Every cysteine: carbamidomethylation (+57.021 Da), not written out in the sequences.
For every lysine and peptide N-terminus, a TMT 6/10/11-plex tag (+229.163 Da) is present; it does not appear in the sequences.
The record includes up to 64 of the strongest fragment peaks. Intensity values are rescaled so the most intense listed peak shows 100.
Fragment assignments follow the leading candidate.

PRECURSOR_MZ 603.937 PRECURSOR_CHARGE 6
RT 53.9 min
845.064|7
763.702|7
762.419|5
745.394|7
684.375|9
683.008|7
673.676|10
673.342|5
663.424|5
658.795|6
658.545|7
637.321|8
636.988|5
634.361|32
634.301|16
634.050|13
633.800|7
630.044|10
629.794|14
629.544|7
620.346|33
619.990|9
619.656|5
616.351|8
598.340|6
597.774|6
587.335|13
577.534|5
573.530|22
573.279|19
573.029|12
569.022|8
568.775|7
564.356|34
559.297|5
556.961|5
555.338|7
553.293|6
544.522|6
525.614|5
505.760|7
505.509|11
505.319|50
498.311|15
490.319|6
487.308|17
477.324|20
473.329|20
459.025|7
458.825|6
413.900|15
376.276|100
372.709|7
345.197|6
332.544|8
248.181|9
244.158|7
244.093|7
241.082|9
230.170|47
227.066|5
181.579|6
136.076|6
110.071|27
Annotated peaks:
376.276: y1 +K
505.319: y2 +E
634.361: y3 +E
762.419: y4 +Q
498.311: b4^2+
332.544: b4^3+
620.346: b6^2+ +ED
413.900: b6^3+
684.375: b7^2+ +Q
487.308: y2-H2O
244.158: y2-H2O^2+
616.351: y3-H2O
745.394: y4-NH3
372.709: y4-H2O^2+
244.093: DQ internal
110.071: imm H
230.170: tag ion
Putative peptide: RKHDEDQHS[Phospho]EHS[Phospho]HQDQDEQEEK (confidence 0.90)
PTMs: phosphorylation on S9 and phosphorylation on S12 | Elemental formula: C133[13C]12H225N42[15N]3O59P2 | Source protein: Nucleolar protein 56 (PF3D7_1118500, Q8III3) | Residues: 465-486 | Species: Plasmodium falciparum | Neutral mass: 3617.578 Da | Order not fixed by the main ion series: R1-D4, E5-D6, H8-E18

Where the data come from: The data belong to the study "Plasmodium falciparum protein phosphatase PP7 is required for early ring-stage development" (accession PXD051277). Sample species: Plasmodium falciparum 3D7. The study examines the role of the calcium-dependent phosphatase PP7 in asexual blood-stage Plasmodium falciparum using a rapamycin-inducible DiCre gene disruption line. Schizonts from vehicle (DMSO) and rapamycin-treated PP7-HA:loxP parasites (five replicates each) were pooled into one TMT10plex set for phosphoproteomics, so each run mixes both conditions. Saponin-lysed schizont pellets, urea lysis, LysC/trypsin digestion, TMT10plex labelling and pooling, SMOAC (TiO2 then Fe-NTA) phosphopeptide enrichment, basic reversed-phase fractionation; Orbitrap Eclipse with HCD MS2 or SPS-MS3 acquisition. The sample: strain: 3D7 DiCre PP7-HA:loxP; material: schizonts (saponin-lysed parasite pellet); medium: RPMI 1640 with Albumax II in human erythrocytes; extract: SMOAC phosphopeptide enrichment, basic reversed-phase fractionation; tmt channels: vehicle (DMSO) vs rapamycin-induced PP7 disruption, 5 each; fraction: fraction 4. Protein digestion was performed with trypsin. Mass spectrometer: Orbitrap Eclipse. Fragmentation method: HCD.